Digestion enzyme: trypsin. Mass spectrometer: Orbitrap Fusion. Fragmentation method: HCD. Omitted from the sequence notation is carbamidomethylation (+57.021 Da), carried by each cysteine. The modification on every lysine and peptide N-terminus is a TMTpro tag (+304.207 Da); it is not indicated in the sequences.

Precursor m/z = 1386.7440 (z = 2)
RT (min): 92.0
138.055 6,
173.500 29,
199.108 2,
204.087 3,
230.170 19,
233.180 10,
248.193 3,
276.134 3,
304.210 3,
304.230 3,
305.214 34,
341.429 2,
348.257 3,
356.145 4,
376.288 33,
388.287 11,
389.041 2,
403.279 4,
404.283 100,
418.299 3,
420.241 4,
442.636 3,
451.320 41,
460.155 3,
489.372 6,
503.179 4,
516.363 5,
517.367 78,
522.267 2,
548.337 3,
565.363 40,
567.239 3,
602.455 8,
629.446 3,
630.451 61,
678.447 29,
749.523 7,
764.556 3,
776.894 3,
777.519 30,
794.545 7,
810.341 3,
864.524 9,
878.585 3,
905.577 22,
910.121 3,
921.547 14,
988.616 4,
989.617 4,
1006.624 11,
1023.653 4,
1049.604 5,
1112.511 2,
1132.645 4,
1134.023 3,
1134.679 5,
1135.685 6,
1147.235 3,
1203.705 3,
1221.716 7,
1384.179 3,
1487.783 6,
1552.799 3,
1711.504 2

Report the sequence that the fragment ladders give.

The 2+ precursor ion, m/z 1386.7440, has neutral mass 2771.473 Da.

y series read C-terminus first; origin at water plus a proton (19.018):
y1 451.320: +432.302 = K(+304.21)
y2 565.363: +114.043 = N
y3 678.447: +113.084 = L/I
y4 864.524: +186.077 = W
y5 921.547: +57.023 = G
y6 1049.604: +128.057 = Q
What remains between the final y ion and the whole peptide (MH+)? 1722.88 = an unread stretch

With a proton (1.007) as the starting point, the b ladder from the N-terminus reads:
b1 404.283: +403.276 = V with the terminal +304.21
b2 517.367: +113.084 = L/I
b3 630.451: +113.084 = L/I
b4 777.519: +147.068 = F
b5 905.577: +128.058 = Q
b6 1006.624: +101.047 = T
b7 1134.679: +128.055 = Q
b8 1221.716: +87.037 = S

Joining the ladders at b 1221.716 and y 1049.604: 502.17 = an unread stretch

Result: VLLFQTQS[502.17 Da]QGWLNK, incomplete where a mass is shown. L is written for L/I.

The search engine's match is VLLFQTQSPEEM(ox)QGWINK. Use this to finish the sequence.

Gap 502.17 -> PEEM(ox) (502.173)
Total: 2771.481 Da calculated, 2771.473 Da from the precursor.

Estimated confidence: 0.99
Peak labels:
y1 +K	451.320
y2 +N	565.363
y3 +I	678.447
y4 +W	864.524
y5 +G	921.547
y6 +Q	1049.604
b1 +V	404.283
b2 +L	517.367
b3 +L	630.451
b4 +F	777.519
b5 +Q	905.577
b6 +T	1006.624
b7 +Q	1134.679
b8 +S	1221.716
y2-NH3	548.337
y7-CH4SO	1132.645
y10-CH4SO	1487.783
b6-H2O	988.616
b8-H2O	1203.705
a1	376.288
a2	489.372
a3	602.455
a4	749.523
int FQ	276.134
int PEE	356.145
int PEEM(ox)	503.179
tag ion	305.214
b6-H2O iso1	989.617
b7 iso1	1135.685